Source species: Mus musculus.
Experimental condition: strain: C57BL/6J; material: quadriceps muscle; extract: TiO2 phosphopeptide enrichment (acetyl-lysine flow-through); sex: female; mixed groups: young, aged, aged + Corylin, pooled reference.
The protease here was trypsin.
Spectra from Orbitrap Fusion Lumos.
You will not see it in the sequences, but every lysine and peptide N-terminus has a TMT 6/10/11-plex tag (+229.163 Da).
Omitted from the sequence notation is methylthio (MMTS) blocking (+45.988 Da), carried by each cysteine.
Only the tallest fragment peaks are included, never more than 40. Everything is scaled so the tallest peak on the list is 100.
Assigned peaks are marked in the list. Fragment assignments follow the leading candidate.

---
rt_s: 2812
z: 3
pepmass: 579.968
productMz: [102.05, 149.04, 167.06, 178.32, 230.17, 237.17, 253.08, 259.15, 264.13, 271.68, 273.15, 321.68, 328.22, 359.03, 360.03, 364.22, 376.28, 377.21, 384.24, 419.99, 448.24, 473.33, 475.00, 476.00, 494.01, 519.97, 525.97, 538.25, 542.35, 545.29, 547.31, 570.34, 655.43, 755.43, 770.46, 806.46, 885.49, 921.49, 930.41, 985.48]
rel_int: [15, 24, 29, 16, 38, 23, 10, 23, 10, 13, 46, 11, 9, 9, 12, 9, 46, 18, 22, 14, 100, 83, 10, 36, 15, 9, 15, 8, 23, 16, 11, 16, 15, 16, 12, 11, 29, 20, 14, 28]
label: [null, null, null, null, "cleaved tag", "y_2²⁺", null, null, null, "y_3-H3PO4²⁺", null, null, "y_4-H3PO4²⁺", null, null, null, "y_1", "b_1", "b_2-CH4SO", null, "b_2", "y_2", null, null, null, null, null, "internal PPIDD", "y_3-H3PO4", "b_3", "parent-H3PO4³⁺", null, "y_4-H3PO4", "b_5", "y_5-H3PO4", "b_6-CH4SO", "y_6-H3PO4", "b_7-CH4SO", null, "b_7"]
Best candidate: M(ox)APPIDDLS(ph)PK (prob. 99%)
PTMs: oxidation on M1 and phosphorylation on S9; Molecular formula: C68[13C]8H127N14[15N]2O25PS; Intensity explained: 61%; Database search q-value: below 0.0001; Protein match: PHD finger protein 3 (Phf3, B2RQG2)